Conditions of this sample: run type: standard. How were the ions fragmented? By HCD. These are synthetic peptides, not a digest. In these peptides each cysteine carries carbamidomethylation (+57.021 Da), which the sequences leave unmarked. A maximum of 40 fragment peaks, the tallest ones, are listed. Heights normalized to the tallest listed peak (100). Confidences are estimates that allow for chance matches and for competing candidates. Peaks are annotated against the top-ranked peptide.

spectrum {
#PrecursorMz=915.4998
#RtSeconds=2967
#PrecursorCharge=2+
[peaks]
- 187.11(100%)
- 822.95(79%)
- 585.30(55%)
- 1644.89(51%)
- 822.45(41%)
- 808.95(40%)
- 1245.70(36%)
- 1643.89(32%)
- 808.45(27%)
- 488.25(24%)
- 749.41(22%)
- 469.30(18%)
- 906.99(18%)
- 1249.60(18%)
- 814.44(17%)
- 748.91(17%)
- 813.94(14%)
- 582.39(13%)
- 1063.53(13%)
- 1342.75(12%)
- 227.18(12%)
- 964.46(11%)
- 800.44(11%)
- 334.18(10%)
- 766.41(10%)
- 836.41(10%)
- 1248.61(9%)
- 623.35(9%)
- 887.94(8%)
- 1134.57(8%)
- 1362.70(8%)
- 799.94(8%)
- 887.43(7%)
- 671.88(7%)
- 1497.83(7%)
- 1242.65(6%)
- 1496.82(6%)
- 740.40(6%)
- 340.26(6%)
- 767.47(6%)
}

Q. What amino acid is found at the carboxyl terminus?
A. A = alanine.

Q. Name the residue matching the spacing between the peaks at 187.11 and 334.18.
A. The gap is 147.07, which matches phenylalanine (F), residue mass 147.07.

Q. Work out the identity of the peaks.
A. 187.11 y2, 334.18 y3, 488.25 y5, 585.30 y6, 836.41 y8, 964.46 y9, 1063.53 y10, 1134.57 y11, 1248.61 y12, 227.18 b2, 340.26 b3, 469.30 b4, 582.39 b5, 767.47 b7, 1245.70 b11, 623.35 b11++, 1342.75 b12, 671.88 b12++, 1496.82 b14, 748.91 b14++, 1643.89 b15, 822.45 b15++, 740.40 b14-NH3++, 813.94 b15-NH3++, 749.41 b14++ 13C, 814.44 b15-NH3++ 13C, 822.95 b15++ 13C, 1497.83 b14 13C, 1644.89 b15 13C

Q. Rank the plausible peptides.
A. LLLELNAVQHNPPGFPA, probability 99%

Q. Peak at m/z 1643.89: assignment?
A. Peak m/z 1643.89 -> b15: the first 15 residues (LLLELNAVQHNPPGF), charge 1+.

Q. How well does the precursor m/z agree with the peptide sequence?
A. The deviation from the calculated m/z of 915.4991 is +0.8 ppm.

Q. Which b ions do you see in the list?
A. b2, b3, b4, b5, b7, b11, b12, b14 and b15.